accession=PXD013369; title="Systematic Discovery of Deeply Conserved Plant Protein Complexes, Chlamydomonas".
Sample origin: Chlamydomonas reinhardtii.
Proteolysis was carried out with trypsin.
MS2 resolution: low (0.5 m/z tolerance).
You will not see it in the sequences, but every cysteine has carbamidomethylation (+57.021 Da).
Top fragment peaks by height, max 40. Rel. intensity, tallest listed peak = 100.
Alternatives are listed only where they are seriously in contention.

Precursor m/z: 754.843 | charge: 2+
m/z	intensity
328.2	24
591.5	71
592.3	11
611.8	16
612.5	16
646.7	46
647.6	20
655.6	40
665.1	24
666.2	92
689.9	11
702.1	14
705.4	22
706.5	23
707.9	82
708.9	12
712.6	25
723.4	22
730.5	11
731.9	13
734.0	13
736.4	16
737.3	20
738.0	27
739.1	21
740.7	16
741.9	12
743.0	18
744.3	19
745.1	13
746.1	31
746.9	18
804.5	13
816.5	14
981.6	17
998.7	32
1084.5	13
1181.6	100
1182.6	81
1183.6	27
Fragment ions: 705.4 = y6+, 1084.5 = y10+, 1181.6 = y11+ +P, 591.5 = y11++, 655.6 = y12++ +Q, 328.2 = b3+ +AQQ, 804.5 = b8+, 746.1 = p-H2O++, 1182.6 = y11+ iso1
Candidates, best first: {"AQQPPPANPDDACK": "90%"}
PTMs: only the fixed ones
Theoretical neutral mass: 1507.6725 Da
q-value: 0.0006
Protein's organism: Chlamydomonas reinhardtii
Measured neutral mass: 1507.671 Da